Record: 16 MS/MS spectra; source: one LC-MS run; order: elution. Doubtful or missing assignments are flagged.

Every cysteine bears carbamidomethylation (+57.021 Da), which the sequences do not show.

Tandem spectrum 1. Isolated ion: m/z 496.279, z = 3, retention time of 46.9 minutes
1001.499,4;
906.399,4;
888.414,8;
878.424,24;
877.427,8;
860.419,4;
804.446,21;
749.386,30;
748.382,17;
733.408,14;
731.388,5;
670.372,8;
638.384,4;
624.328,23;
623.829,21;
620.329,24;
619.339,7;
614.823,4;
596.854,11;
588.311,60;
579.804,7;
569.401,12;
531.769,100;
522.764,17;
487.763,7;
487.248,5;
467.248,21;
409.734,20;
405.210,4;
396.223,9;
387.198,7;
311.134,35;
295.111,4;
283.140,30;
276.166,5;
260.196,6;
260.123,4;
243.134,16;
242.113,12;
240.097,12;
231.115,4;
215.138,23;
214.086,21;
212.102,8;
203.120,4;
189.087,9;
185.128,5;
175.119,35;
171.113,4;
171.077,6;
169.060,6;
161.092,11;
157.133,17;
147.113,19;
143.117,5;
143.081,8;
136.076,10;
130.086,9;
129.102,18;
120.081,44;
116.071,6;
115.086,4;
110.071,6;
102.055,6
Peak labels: 102.06 [imm(E)] | 110.07 [imm(H)] | 120.08 [imm(F)] | 129.10 [y1-H2O] | 130.09 [y1-NH3] | 147.11 [y1] | 260.20 [y2] | 295.11 [b2] | 569.40 [y5] | 596.85 [y11++] | 670.37 [y12++]
Call: FM[Oxidation]EATGHKPLVLK [strong, 90%]
Chemical formula: C68H111N17O18S | Calculated mass: 1485.8014 Da | Bond coverage: 5 of 12 | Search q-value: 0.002 | Order not shown by the fragments: E3-K8, P9-V11
Probable second peptide in the scan: IEETLETR, charge 2, m/z 495.76; its peaks: 175.12 [y1] | 243.13 [b2] | 276.17 [y2] | 405.21 [y3] | 619.34 [y5] | 748.38 [y6] | 877.43 [y7]

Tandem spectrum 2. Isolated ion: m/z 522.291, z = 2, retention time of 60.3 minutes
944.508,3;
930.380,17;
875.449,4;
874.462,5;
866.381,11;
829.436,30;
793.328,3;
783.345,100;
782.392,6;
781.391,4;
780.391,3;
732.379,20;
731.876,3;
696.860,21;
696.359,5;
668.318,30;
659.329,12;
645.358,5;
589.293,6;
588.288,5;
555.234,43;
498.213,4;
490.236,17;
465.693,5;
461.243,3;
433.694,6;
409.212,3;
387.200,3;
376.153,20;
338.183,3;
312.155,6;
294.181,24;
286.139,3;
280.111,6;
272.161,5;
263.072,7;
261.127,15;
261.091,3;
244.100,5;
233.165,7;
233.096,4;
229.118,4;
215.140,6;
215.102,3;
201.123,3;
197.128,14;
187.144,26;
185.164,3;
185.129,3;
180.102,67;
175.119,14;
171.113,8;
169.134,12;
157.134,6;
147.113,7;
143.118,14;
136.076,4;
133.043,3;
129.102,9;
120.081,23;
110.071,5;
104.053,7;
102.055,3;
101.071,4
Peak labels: 133.04 [imm(C(cam))] | 175.12 [y1] | 187.14 [a2] | 197.13 [b2-H2O] | 215.14 [b2] | 272.16 [b3] | 286.14 [y5-NH3++] | 588.29 [y5] | 659.33 [y6] | 829.44 [y8]
Call: TIGIAGCPVR [strong, 90%]
Chemical formula: C44H78N14O13S | Calculated mass: 1042.5593 Da | Bond coverage: 5 of 9 | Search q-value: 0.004 | Order not shown by the fragments: T1-I2, G6-V9
Probable second peptide in the scan: LM[Oxidation]DIGCYR, charge 2, m/z 522.24; its peaks: 261.13 [b2] | 338.18 [y2] | 376.15 [b3] | 498.21 [y3] | 555.23 [y4] | 668.32 [y5] | 783.35 [y6] | 930.38 [y7]

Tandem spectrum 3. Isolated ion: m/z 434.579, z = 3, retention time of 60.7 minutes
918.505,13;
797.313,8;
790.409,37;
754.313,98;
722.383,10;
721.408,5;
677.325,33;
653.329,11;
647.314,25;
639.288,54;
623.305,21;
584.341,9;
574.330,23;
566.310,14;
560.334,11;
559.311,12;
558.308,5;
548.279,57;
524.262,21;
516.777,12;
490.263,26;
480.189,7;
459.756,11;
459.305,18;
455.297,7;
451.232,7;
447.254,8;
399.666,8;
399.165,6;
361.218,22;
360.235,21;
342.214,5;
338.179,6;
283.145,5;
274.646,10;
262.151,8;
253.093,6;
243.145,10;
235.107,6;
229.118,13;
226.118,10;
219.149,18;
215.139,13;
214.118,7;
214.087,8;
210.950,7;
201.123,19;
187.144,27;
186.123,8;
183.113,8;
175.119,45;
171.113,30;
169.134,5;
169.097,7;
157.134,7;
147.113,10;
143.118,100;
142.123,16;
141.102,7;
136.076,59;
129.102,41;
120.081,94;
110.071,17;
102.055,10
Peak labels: 102.06 [imm(E)] | 120.08 [imm(F)] | 143.12 [a2] | 171.11 [b2] | 175.12 [y1] | 226.12 [y3++] | 274.65 [y4++] | 342.21 [int(VNK)] | 451.23 [y3] | 455.30 [int(VNKL)] | 459.76 [y7++] | 516.78 [y8++] | 548.28 [y4] | 566.31 [y9++] | 677.33 [y5] | 790.41 [y6] | 918.51 [y7]
Call: AVVNKLEPFER [very strong, 99%]
Chemical formula: C59H96N16O17 | Calculated mass: 1300.7139 Da | Bond coverage: 8 of 10 | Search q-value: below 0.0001 | Order not shown by the fragments: A1-V2, F9-E10

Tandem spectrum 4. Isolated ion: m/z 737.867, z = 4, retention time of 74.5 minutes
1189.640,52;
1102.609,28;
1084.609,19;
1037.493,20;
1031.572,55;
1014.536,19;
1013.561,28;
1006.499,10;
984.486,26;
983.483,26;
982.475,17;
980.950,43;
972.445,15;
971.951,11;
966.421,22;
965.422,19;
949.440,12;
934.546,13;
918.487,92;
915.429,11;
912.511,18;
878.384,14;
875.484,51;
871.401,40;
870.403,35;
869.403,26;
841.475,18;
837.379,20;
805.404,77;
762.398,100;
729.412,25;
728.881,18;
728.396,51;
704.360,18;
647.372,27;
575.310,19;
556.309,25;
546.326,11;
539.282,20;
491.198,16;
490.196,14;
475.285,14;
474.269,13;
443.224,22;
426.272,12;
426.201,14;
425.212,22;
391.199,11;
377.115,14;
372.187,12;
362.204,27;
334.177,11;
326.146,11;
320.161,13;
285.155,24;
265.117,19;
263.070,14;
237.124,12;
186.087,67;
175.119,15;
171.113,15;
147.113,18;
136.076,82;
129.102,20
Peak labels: 129.10 [y1-H2O] | 136.08 [imm(Y)] | 147.11 [y1] | 171.11 [b2] | 334.18 [b3] | 362.20 [y3] | 475.29 [y4] | 546.33 [y5] | 647.37 [y6] | 762.40 [y7] | 875.48 [y8] | 971.95 [b19-H2O++] | 972.45 [b19-NH3++] | 980.95 [b19++] | 1037.49 [b20++] | 1102.61 [y10] | 1189.64 [y11]
Call: LGYTASVNAHKGDTNTESNLIDTAITNK [strong, 90%]
Chemical formula: C124H202N36O47 | Calculated mass: 2947.4523 Da | Bond coverage: 12 of 27 | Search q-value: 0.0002 | Order not shown by the fragments: L1-G2, T4-E17, T26-N27
Probable second peptide in the scan: ANVSAIITETGAAGAK, charge 2, m/z 737.40; its peaks: 186.09 [b2] | 285.16 [b3] | 372.19 [b4] | 443.22 [b5] | 474.27 [y6] | 556.31 [b6] | 704.36 [y8] | 805.40 [y9] | 918.49 [y10] | 1031.57 [y11]

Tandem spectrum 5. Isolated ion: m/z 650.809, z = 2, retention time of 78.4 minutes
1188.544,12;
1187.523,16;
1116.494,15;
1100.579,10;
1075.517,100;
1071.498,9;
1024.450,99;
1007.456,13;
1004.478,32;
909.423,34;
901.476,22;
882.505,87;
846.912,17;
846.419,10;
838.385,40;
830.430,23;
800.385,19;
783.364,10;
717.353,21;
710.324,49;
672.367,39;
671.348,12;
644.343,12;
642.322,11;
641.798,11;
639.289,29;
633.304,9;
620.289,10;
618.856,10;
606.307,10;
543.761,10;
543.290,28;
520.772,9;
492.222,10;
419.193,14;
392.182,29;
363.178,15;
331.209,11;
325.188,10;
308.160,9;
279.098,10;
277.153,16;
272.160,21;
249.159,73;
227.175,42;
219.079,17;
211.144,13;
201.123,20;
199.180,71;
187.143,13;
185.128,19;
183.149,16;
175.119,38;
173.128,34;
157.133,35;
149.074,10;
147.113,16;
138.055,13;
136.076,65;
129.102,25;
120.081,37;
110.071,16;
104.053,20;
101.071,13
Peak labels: 101.07 [imm(Q)] | 104.05 [imm(M)] | 120.08 [imm(F)] | 136.08 [imm(Y)] | 175.12 [y1] | 249.16 [a2] | 277.15 [b2] | 363.18 [y3] | 392.18 [b3] | 492.22 [y4] | 639.29 [y5] | 641.80 [parent-H2O++] | 710.32 [y6] | 838.39 [y7] | 909.42 [y8] | 1024.45 [y9] | 1187.52 [y10]
Call: LYDAQAFEGMR [strong, 90%]
Chemical formula: C57H85N15O18S | Calculated mass: 1299.5918 Da | Bond coverage: 9 of 10 | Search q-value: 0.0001 | Order not shown by the fragments: G9-M10
Probable second peptide in the scan: IIAGFEQPDVGR, charge 2, m/z 651.35; its peaks: 227.18 [b2] | 331.21 [y3] | 543.29 [y5] | 671.35 [y6] | 800.39 [y7] | 1004.48 [y9] | 1075.52 [y10]

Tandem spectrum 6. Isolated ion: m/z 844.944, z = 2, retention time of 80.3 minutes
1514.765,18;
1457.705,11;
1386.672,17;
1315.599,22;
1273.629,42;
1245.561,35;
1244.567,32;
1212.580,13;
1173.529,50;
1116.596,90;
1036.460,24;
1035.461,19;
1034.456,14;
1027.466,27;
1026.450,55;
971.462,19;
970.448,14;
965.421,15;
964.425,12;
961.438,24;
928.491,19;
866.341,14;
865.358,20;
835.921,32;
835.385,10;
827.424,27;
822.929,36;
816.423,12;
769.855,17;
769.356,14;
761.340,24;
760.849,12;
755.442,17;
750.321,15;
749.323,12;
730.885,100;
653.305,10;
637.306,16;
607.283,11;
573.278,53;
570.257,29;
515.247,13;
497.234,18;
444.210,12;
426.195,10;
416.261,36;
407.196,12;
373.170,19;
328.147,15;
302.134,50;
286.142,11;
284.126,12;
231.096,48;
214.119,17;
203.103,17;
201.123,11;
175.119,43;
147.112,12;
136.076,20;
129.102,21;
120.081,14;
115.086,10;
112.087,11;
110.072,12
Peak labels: 112.09 [imm(R-NH3)] | 136.08 [imm(Y)] | 175.12 [y1] | 201.12 [a2] | 286.14 [b3] | 416.26 [y4] | 573.28 [b5] | 637.31 [b11++] | 653.31 [b6-NH3] | 730.89 [y13++] | 755.44 [y7] | 835.92 [parent-H2O++] | 1116.60 [y10] | 1273.63 [b11] | 1514.77 [b14]
Call: VEGMRPYTPLELAGR [strong, 90%]
Chemical formula: C74H121N21O22S | Calculated mass: 1687.8716 Da | Bond coverage: 6 of 14 | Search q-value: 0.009 | Order not shown by the fragments: V1-E2, M4-R5, P6-T8, P9-E11, L12-G14

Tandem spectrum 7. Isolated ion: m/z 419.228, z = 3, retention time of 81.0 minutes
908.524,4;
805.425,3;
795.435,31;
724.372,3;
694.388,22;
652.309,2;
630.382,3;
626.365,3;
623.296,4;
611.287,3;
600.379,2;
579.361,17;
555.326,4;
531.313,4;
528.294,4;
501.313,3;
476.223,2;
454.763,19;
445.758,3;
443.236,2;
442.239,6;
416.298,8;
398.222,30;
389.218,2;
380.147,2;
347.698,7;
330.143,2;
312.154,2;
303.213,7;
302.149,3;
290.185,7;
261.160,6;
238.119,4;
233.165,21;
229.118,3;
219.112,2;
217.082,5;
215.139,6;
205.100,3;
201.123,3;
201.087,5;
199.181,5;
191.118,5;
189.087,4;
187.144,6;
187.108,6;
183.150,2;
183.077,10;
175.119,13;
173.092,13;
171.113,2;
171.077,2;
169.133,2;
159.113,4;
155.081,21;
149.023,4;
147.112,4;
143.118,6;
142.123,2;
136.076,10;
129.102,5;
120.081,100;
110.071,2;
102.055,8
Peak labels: 102.06 [a1] | 120.08 [imm(F)] | 136.08 [imm(Y)] | 173.09 [a2] | 175.12 [y1] | 183.08 [b2-H2O] | 187.14 [int(LT-CO)] | 189.09 [int(TD-CO)] | 191.12 [int(AF-CO)] | 201.09 [b2] | 215.14 [int(LT)] | 217.08 [int(TD)] | 219.11 [int(AF)] | 233.17 [int(FL-CO)] | 261.16 [int(FL)] | 290.19 [y4++] | 303.21 [y2] | 330.14 [b3-H2O] | 347.70 [y5++] | 380.15 [int(TDY)] | 389.22 [y6-H2O++] | 398.22 [y6++] | 416.30 [y3] | 445.76 [y7-H2O++] | 454.76 [y7++] | 528.29 [y8++] | 579.36 [y4] | 694.39 [y5] | 795.44 [y6] | 908.52 [y7]
Call: EAFLTDYLKR [very strong, 99%]
Chemical formula: C58H90N14O17 | Calculated mass: 1254.6608 Da | Bond coverage: 8 of 9 | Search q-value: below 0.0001 | Order not shown by the fragments: E1-A2

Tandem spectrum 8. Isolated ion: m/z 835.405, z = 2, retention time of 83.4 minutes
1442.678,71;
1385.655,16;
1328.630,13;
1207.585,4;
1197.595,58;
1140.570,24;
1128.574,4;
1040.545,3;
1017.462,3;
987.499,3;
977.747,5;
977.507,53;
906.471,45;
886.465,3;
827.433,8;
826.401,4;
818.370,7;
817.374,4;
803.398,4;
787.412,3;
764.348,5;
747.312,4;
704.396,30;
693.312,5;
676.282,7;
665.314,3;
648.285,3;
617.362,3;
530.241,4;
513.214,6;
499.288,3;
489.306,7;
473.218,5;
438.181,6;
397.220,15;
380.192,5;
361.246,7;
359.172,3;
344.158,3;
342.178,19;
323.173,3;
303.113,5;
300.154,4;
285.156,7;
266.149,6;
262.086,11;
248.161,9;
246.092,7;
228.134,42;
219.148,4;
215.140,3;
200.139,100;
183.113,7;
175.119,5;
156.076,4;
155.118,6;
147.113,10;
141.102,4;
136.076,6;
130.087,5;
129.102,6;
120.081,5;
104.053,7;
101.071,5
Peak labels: 101.07 [imm(Q)] | 104.05 [imm(M)] | 129.10 [y1-H2O] | 130.09 [y1-NH3] | 136.08 [imm(Y)] | 147.11 [y1] | 200.14 [a2] | 215.14 [int(LT)] | 228.13 [b2] | 246.09 [int(GGM)] | 248.16 [y2] | 285.16 [b3] | 303.11 [int(GGMG)] | 342.18 [b4] | 344.16 [int(SQQ)] | 359.17 [int(IGGM)] | 361.25 [y3] | 473.22 [b5] | 489.31 [y4] | 513.21 [b6-NH3] | 530.24 [b6] | 617.36 [y5] | 676.28 [b7-NH3] | 693.31 [b7] | 704.40 [y6] | 747.31 [b8-NH3] | 764.35 [b8] | 817.37 [b9-H2O] | 826.40 [parent-H2O++] | 906.47 [y8] | 977.51 [y9] | 1140.57 [y10] | 1197.60 [y11] | 1328.63 [y12] | 1385.66 [y13] | 1442.68 [y14]
Call: NIGGMGYAAMSQQLTK [very strong, 99%]
Chemical formula: C70H116N20O23S2 | Calculated mass: 1668.7964 Da | Bond coverage: 13 of 15 | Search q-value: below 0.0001 | Order not shown by the fragments: N1-I2, A9-M10

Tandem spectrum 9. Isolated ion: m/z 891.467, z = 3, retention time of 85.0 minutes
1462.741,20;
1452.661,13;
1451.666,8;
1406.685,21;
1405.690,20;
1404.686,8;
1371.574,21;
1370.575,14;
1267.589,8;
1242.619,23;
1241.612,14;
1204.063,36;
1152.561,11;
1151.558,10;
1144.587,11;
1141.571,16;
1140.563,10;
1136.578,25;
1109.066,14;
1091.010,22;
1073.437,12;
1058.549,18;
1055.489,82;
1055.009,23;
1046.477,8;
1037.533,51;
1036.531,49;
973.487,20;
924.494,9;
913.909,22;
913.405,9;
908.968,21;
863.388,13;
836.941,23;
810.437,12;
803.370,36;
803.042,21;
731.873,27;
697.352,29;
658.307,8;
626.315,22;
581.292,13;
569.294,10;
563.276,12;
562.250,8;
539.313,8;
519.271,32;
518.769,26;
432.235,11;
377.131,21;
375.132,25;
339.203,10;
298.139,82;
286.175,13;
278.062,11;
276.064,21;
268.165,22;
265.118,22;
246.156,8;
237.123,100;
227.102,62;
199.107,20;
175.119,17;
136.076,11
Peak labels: 175.12 [y1] | 268.17 [b3-H2O] | 286.18 [b3] | 539.31 [b6-H2O] | 731.87 [y14++] | 836.94 [y16++] | 908.97 [y18++] | 973.49 [y19++] | 1058.55 [y21++] | 1109.07 [y22++] | 1136.58 [y10] | 1144.59 [y23++] | 1462.74 [y14]
Call: VSVVATGLEGSPLPASAPHAAEQVQTR [strong, 90%]
Chemical formula: C115H190N34O39 | Calculated mass: 2671.3929 Da | Bond coverage: 10 of 26 | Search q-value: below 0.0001 | Order not shown by the fragments: V1-V3, G7-L8, G10-S11, P12-L13, P14-A17, P18-T26
Probable second peptide in the scan: TYPEAPSVTGTDGGADDPEIAGHWAR, charge 3, m/z 890.74; its peaks: 246.16 [y2] | 265.12 [b2] | 432.24 [y3] | 562.25 [b5] | 569.29 [y4] | 626.32 [y5] | 697.35 [y6] | 810.44 [y7] | 1036.53 [y9] | 1151.56 [y10] | 1451.67 [y14]

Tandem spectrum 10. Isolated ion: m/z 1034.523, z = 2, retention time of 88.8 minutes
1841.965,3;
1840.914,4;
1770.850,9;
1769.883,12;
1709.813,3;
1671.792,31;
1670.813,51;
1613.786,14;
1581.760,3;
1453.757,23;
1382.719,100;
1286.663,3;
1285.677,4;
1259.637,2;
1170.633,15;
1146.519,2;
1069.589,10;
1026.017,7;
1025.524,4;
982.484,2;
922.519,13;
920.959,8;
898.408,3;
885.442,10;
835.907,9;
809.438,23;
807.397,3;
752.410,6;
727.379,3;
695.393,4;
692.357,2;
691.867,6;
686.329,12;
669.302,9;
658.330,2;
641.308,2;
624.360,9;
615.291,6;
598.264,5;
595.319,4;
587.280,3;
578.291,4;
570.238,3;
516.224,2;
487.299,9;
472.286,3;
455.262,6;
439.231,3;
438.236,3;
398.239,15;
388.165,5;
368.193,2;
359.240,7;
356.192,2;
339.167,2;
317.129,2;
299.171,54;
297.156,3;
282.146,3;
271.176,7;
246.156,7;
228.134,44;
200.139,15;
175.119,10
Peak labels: 175.12 [y1] | 200.14 [a2] | 228.13 [b2] | 246.16 [y2] | 271.18 [a3] | 282.15 [b3-NH3] | 299.17 [b3] | 317.13 [int(VGC)] | 359.24 [y3] | 388.17 [int(AVGC)] | 398.24 [b4] | 438.24 [b5-NH3] | 455.26 [b5] | 487.30 [y4] | 598.26 [b6-NH3] | 615.29 [b6] | 624.36 [y5] | 658.33 [a7] | 669.30 [b7-NH3] | 686.33 [b7] | 691.87 [y13++] | 695.39 [y6] | 727.38 [y14++] | 752.41 [y7] | 807.40 [y15++] | 809.44 [y8] | 835.91 [y16++] | 885.44 [y17++] | 898.41 [b9] | 920.96 [y18++] | 922.52 [y9] | 1025.52 [parent-H2O++] | 1026.02 [parent-NH3++] | 1069.59 [y10] | 1146.52 [b11] | 1170.63 [y11] | 1285.68 [y12] | 1382.72 [y13] | 1453.76 [y14] | 1581.76 [b16] | 1613.79 [y15] | 1670.81 [y16] | 1709.81 [b17] | 1769.88 [y17] | 1840.91 [y18]
Call: NLAVGCAPDTFLGGAHQLAR [very strong, 99%]
Chemical formula: C89H142N28O27S | Calculated mass: 2067.0320 Da | Bond coverage: 18 of 19 | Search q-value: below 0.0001 | Order not shown by the fragments: N1-L2

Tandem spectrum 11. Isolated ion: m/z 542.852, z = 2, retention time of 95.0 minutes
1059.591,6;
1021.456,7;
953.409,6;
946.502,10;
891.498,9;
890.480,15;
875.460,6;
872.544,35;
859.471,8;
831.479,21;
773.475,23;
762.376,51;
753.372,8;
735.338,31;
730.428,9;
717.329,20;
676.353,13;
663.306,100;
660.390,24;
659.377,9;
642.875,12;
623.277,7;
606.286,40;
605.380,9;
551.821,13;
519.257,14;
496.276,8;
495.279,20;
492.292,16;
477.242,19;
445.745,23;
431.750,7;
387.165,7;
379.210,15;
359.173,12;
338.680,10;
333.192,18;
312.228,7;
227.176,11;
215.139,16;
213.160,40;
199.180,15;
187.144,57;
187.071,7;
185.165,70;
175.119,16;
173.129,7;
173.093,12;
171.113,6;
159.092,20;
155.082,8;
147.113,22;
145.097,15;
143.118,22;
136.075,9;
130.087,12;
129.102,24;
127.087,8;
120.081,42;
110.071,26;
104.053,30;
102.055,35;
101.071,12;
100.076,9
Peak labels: 102.06 [imm(E)] | 129.10 [y1-H2O] | 130.09 [y1-NH3] | 147.11 [y1] | 185.17 [a2] | 213.16 [b2] | 312.23 [b3] | 660.39 [y6] | 773.48 [y7] | 872.54 [y8]
Call: LVVLAETVLK [strong, 90%]
Chemical formula: C51H93N11O14 | Calculated mass: 1083.6903 Da | Bond coverage: 4 of 9 | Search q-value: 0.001 | Order not shown by the fragments: L1-V2, A5-L9
Probable second peptide in the scan: ATGEAHLDPEILFGR, charge 3, m/z 542.61; its peaks: 173.09 [b2] | 175.12 [y1] | 379.21 [y3] | 492.29 [y4] | 605.38 [y5] | 946.50 [y8] | 1021.46 [b10]

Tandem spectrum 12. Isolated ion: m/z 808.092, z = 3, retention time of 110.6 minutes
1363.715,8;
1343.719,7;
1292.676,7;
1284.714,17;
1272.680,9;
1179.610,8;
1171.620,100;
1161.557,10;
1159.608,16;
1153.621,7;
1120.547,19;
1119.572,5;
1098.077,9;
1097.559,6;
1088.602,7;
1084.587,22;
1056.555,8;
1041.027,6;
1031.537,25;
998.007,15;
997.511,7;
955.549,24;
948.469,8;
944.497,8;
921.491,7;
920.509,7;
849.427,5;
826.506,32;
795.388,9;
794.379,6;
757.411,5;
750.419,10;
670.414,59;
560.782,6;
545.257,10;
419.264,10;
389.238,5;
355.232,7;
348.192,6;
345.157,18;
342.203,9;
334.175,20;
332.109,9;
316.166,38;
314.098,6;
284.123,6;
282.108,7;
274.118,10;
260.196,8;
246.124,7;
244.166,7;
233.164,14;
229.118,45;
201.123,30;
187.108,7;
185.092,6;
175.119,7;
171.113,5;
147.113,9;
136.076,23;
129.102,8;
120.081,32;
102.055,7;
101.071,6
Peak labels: 102.06 [imm(E)] | 129.10 [y1-H2O] | 136.08 [imm(Y)] | 147.11 [y1] | 187.11 [y2-NH3] | 201.12 [a2] | 229.12 [b2] | 342.20 [b3] | 997.51 [y19++] | 998.01 [y19++ 13C] | 1041.03 [y20++] | 1097.56 [y21++] | 1179.61 [y11] | 1292.68 [y12] | 1363.72 [y13]
Call: VELSPDAYALALSYDKLNSPAGK [strong, 90%]
Chemical formula: C109H172N26O36 | Calculated mass: 2421.2428 Da | Bond coverage: 7 of 22 | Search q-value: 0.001 | Order not shown by the fragments: V1-E2, P5-L10, S13-G22
Probable second peptide in the scan: SWALQSDEILAEVR, charge 2, m/z 808.92; its peaks: 175.12 [y1] | 274.12 [b2] | 345.16 [b3] | 944.50 [y8] | 1031.54 [y9] | 1272.68 [y11] | 1343.72 [y12]

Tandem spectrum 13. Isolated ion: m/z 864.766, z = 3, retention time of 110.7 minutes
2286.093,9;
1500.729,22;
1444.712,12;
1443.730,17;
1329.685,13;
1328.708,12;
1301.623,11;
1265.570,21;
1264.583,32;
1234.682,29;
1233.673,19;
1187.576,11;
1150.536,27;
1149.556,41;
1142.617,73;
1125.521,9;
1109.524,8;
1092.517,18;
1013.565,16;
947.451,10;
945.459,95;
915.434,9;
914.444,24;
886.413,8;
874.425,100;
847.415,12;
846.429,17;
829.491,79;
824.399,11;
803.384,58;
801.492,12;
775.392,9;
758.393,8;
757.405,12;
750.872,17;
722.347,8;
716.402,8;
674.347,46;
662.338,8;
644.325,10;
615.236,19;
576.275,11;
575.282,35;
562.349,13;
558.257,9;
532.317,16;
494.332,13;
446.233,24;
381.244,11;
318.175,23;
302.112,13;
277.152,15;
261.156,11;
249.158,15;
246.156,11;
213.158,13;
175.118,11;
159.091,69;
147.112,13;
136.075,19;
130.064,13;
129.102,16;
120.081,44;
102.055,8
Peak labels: 102.06 [imm(E)] | 120.08 [imm(F)] | 129.10 [y1-H2O] | 136.08 [imm(Y)] | 147.11 [y1] | 159.09 [imm(W)] | 249.16 [a2] | 261.16 [y3] | 277.15 [b2] | 302.11 [int(WD)] | 318.18 [y4] | 446.23 [y5] | 532.32 [b4] | 558.26 [y6-NH3] | 575.28 [y6] | 615.24 [int(PSEWD)] | 674.35 [y7] | 716.40 [b6] | 750.87 [b13++] | 801.49 [a7] | 803.38 [y8] | 824.40 [b14++] | 829.49 [b7] | 874.43 [y9] | 945.46 [y10] | 1013.57 [b9] | 1092.52 [y11] | 1142.62 [b10] | 1149.56 [y12] | 1264.58 [y13] | 1328.71 [b11] | 1443.73 [b12] | 1500.73 [b13]
Call: LYVRPSLPSEWDGFAAEVEQGGGK [weak, 50%]; alternatively IYVRPSLPSEWDGFAAEVEQGGGK [weak, 50%]
The I/L forms fit the peaks equally well.

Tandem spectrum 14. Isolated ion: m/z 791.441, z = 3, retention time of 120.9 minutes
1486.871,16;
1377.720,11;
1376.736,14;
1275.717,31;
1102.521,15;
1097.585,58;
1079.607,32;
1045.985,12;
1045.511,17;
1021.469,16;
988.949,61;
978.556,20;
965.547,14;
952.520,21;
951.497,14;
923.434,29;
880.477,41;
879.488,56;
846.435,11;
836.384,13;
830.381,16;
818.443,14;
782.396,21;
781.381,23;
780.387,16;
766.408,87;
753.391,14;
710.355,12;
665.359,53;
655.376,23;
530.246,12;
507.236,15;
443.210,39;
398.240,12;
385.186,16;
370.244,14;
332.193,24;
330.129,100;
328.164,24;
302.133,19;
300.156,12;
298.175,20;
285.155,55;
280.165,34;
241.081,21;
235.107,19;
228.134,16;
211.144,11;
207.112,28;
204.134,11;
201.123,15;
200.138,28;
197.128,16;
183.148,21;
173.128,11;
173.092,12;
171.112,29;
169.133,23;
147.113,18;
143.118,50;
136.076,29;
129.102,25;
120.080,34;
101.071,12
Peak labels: 101.07 [imm(Q)] | 129.10 [y1-H2O] | 136.08 [imm(Y)] | 143.12 [int(LG-CO)] | 147.11 [y1] | 169.13 [int(PV-CO)] | 171.11 [int(LG)] | 173.13 [int(IS-CO)] | 183.15 [int(PI-CO)] | 197.13 [int(PV)] | 201.12 [int(IS)] | 204.13 [y2] | 211.14 [int(PI)] | 241.08 [b2-H2O] | 280.17 [int(PVT-H2O)] | 298.18 [int(PVT)] | 300.16 [int(DAI)] | 302.13 [a3] | 330.13 [b3] | 332.19 [y4] | 443.21 [b4] | 530.25 [b5] | 665.36 [y7] | 766.41 [y8] | 879.49 [y9] | 965.55 [y19++] | 978.56 [y10] | 1079.61 [y11] | 1097.59 [b10] | 1275.72 [y13] | 1376.74 [b13-H2O] | 1377.72 [b13-NH3]
Call: [Acetyl]-TDAISTQKPIPVTVLTGYLGAGK [very strong, 99%]
Chemical formula: C107H178N26O34 | Calculated mass: 2371.2999 Da | Bond coverage: 12 of 22 | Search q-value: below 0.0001 | Order not shown by the fragments: T1-A3, T6-I10, P11-V12, G17-L19, G20-A21

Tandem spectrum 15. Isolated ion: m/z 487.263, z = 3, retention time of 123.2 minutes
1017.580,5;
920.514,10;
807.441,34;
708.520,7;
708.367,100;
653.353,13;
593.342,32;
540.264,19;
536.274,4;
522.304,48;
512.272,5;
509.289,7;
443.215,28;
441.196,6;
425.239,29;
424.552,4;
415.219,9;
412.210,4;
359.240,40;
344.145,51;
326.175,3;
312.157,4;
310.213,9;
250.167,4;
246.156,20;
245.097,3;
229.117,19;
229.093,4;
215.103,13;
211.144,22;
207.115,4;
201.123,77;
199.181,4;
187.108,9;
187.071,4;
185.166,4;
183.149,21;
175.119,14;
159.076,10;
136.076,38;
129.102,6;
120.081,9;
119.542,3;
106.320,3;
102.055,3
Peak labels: 136.08 [imm(Y)] | 159.08 [int(DA-CO)] | 175.12 [y1] | 183.15 [int(PL-CO)] | 187.07 [int(DA)] | 187.11 [int(DV-CO)] | 201.12 [a2] | 211.14 [int(PL)] | 215.10 [int(DV)] | 229.12 [b2] | 246.16 [y2] | 310.21 [int(VPL)] | 312.16 [int(DVP)] | 344.15 [b3] | 359.24 [y3] | 415.22 [a4] | 425.24 [int(LDVP)] | 443.22 [b4] | 509.29 [y9++] | 512.27 [a5] | 522.30 [y4] | 540.26 [b5] | 593.34 [y5] | 653.35 [b6] | 708.37 [y6] | 807.44 [y7] | 920.51 [y8] | 1017.58 [y9]
Call: DLDVPLVDAYLAR [weak, 50%]; alternatively DIDVPLVDAYLAR [weak, 50%]
The I/L forms fit the peaks equally well.

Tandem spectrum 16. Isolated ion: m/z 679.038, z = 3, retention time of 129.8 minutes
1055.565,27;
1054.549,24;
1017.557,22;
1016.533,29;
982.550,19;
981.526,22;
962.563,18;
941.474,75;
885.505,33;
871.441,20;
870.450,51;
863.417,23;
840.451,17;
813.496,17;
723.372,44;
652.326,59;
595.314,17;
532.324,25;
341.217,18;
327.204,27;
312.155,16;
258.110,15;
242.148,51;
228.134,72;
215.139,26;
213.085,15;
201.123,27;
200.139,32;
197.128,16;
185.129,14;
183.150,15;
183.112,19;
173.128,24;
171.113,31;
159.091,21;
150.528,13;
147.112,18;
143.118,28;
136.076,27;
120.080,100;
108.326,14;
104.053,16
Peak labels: 120.08 [imm(F)] | 136.08 [imm(Y)] | 143.12 [int(AV-CO)] | 147.11 [y1] | 171.11 [int(AV)] | 185.13 [int(AL)] | 200.14 [a3] | 228.13 [b3] | 327.20 [b4] | 341.22 [int(NLL)] | 595.31 [y5] | 652.33 [y6] | 723.37 [y7] | 870.45 [y8] | 941.47 [y9] | 981.53 [b11] | 1054.55 [y10]
Call: GAVVGDALANLLAFAGYGVEK [strong, 90%]
Chemical formula: C93H147N23O28 | Calculated mass: 2034.0786 Da | Bond coverage: 9 of 20 | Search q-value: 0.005 | Order not shown by the fragments: G1-V3, G5-L11, Y17-E20

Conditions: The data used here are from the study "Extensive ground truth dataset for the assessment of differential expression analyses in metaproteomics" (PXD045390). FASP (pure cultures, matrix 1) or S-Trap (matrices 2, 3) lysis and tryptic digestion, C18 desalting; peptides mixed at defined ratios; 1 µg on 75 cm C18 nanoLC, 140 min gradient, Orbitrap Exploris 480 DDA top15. Digestion protease: trypsin. The spectra come from Orbitrap Exploris 480, and fragmentation was by HCD.